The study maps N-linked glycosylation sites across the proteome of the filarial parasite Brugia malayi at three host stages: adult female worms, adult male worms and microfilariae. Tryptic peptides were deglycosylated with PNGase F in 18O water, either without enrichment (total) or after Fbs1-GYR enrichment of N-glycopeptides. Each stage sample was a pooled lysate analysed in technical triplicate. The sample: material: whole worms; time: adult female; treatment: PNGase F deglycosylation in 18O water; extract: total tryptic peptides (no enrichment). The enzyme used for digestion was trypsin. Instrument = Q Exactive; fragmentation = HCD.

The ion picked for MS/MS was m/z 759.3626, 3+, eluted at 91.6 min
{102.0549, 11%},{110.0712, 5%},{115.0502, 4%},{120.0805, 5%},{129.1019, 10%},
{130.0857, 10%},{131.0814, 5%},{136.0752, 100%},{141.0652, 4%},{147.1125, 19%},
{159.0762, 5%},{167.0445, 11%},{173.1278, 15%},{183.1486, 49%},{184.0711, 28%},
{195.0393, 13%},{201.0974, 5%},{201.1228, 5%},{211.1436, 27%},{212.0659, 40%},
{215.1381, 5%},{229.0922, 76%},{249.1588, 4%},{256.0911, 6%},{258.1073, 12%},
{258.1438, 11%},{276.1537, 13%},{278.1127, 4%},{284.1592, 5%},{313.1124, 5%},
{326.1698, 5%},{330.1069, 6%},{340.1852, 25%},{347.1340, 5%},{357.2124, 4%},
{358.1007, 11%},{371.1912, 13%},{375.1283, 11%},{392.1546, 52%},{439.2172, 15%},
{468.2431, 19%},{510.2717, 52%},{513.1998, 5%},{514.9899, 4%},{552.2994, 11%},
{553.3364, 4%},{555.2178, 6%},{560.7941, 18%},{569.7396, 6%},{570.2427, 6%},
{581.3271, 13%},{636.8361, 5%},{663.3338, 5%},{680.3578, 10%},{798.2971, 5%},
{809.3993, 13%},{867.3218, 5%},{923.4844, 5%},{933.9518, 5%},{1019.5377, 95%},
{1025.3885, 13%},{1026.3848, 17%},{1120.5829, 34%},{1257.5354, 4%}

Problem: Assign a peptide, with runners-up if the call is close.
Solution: NNYYGGESASLTPLEQLYEK
Assignment confidence: very high

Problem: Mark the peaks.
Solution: [(102.0549, "imm. E"), (115.0502, "internal GG"), (129.1019, "y1-H2O"), (130.0857, "y1-NH3"), (131.0814, "internal SA-CO"), (136.0752, "imm. Y"), (141.0652, "internal SA-H2O"), (147.1125, "y1"), (159.0762, "internal SA"), (173.1278, "internal SL-CO"), (183.1486, "internal PL-CO"), (201.0974, "a2"), (201.1228, "internal SL"), (211.1436, "internal PL"), (212.0659, "b2-NH3"), (215.1381, "internal LT"), (229.0922, "b2"), (258.1073, "internal EQ"), (258.1438, "y2-H2O"), (276.1537, "y2"), (278.1127, "internal NY"), (340.1852, "internal PLE"), (371.1912, "internal LEQ"), (375.1283, "b3-NH3"), (392.1546, "b3"), (439.2172, "y3"), (468.2431, "internal PLEQ"), (510.2717, "y8 2+"), (552.2994, "y4"), (555.2178, "b4"), (560.7941, "y9 2+"), (581.3271, "internal PLEQL"), (663.3338, "y5-NH3"), (680.3578, "y5"), (798.2971, "b7"), (809.3993, "y6"), (867.3218, "b8-H2O"), (933.9518, "y17-H2O 2+"), (1019.5377, "y8"), (1025.3885, "b10-H2O"), (1026.3848, "b10-NH3"), (1120.5829, "y9"), (1257.5354, "b12")]